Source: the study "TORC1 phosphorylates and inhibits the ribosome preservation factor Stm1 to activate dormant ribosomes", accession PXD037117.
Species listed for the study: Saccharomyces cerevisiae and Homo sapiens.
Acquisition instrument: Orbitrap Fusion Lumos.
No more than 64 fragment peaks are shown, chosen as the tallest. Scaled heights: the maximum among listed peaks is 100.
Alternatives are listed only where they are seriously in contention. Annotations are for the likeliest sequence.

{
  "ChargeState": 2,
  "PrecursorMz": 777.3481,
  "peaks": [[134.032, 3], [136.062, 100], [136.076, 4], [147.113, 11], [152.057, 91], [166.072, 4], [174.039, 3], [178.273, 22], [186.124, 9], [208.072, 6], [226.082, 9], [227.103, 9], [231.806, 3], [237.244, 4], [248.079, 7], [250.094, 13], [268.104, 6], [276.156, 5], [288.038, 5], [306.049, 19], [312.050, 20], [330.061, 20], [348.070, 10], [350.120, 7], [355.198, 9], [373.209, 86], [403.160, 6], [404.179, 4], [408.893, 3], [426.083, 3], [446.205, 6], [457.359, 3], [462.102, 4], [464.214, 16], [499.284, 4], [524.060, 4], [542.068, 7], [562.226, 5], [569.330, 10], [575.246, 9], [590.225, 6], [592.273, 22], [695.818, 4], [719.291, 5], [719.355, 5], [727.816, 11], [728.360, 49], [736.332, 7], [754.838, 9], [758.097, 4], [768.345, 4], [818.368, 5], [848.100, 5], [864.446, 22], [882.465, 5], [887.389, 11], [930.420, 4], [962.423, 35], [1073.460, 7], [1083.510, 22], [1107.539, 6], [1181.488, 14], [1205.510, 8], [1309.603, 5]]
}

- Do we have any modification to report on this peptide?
  Yes, the peptide bears phosphorylation on S8.

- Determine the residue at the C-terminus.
  Lysine, i.e. K.

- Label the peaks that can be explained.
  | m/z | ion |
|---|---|
| 147.113 | y1 +K |
| 276.156 | y2 +E |
| 373.209 | y3 +P |
| 569.330 | y5 +PV |
| 736.332 | y6 +S(+79.97) |
| 962.423 | y8 +PE |
| 1205.510 | y10 +DQ |
| 695.818 | y12(2+) +GK |
| 464.214 | b4 |
| 592.273 | b5 +Q |
| 818.368 | b7 +PE |
| 1181.488 | b10 +S(+79.97)PV |
| 355.198 | y3-18 |
| 864.446 | y8-98 |
| 1073.460 | y9-17 |
| 1107.539 | y10-98 |
| 446.205 | b4-18 |
| 575.246 | b5-17 |
| 887.389 | b8-98 |
| 1083.510 | b10-98 |
| 1309.603 | b12-98 |
| 728.360 | parent-98(2+) |
| 768.345 | parent-18(2+) |
| 186.124 | internal-GK |
| 227.103 | internal-PE |
| 590.225 | internal-PES(+79.97)PV |
| 136.076 | imm Y |

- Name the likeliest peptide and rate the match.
  YGKDQPES(+79.97)PVPEK
Match confidence: almost certain, 99%
Also possible: nothing close

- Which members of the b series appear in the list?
  b4, b5, b7 and b10.

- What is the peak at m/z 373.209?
  m/z 373.209 represents y3, namely the last 3 residues (PEK), charge 1+.

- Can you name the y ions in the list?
  y1, y2, y3, y5, y6, y8, y10 and y12.